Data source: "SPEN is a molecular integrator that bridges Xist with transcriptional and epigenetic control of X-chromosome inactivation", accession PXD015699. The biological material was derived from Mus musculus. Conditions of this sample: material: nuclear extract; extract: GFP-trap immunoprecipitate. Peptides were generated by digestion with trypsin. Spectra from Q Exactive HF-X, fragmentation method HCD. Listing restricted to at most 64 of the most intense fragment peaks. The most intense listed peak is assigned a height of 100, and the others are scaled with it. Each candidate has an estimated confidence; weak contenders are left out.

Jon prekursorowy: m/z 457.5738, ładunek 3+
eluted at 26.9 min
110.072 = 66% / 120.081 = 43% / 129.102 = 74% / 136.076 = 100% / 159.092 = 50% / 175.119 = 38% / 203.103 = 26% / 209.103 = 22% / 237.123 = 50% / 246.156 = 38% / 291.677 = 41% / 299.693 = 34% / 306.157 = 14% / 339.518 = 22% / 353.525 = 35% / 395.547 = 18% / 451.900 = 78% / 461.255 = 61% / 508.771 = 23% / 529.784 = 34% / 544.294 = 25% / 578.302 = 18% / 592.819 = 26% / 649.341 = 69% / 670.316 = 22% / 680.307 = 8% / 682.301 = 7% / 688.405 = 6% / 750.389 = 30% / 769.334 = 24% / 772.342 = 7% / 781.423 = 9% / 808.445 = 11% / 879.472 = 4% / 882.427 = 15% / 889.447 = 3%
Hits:
* WPAHAPEGPRPR (confident)
Formula: C62H91N21O15; Share of listed intensity explained: 36%; Backbone bonds with an ion: 7 of 11; Protein match: Voltage-dependent P/Q-type calcium channel subunit alpha-1A (Cacna1a, P97445); Position in protein: 2283-2294; Observed mass: 1369.700 Da
Explained peaks: 451.900 is precursor-NH3^3, 110.072 is immonium H, 159.092 is immonium W, 291.677 is y5^2, 175.119 is y1, 592.819 is y11^2, 544.294 is y10^2, 508.771 is y9^2, 339.518 is y9^3, 395.547 is y11^3, 306.157 is int PAH, 808.445 is y7, 879.472 is y8